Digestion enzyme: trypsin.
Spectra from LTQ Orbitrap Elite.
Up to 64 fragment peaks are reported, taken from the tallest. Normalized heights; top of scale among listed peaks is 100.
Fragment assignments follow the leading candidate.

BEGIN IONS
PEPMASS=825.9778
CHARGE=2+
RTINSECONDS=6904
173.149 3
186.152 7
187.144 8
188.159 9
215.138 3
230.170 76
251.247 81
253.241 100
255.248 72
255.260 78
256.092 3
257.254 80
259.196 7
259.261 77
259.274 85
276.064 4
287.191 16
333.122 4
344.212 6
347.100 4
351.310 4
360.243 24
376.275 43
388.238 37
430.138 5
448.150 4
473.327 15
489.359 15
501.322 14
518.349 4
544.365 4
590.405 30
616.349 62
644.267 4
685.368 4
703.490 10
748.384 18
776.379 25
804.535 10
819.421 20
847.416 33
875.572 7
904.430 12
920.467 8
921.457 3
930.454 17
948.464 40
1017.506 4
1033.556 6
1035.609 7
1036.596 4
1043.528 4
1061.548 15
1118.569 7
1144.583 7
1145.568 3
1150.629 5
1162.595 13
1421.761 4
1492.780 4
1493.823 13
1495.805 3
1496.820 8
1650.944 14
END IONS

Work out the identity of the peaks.
intact tag (230.170), b(4) (616.349), y(1) (376.275), b(7) (948.464), b(2) (388.238), b(6) (847.416), y(3) (590.405), b(5) (776.379), a(2) (360.243), a(6) (819.421), a(5) (748.384), b(7)-H2O (930.454), b(1) (287.191), b(8) (1061.548), a(3) (473.327), y(2) (489.359), p (1650.944), b(3) (501.322), b(9) (1162.595), y(4) (703.490), y(5) (804.535), a(7) (920.467), b(9)-H2O (1144.583), a(1) (259.196), y(7) (1035.609), y(6) (875.572), a(8) (1033.556), y(8) (1150.629), int. DC[+57.0215]AT (448.150), int. C[+57.0215]AT (333.122), b(8)-H2O (1043.528), int. DC[+57.0215]A (347.100)

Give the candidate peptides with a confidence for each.
  [+229.1629]-GTIDC[+57.0215]ATITIK[+229.1629] | 99%

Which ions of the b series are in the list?
b1, b2, b3, b4, b5, b6, b7, b8 and b9.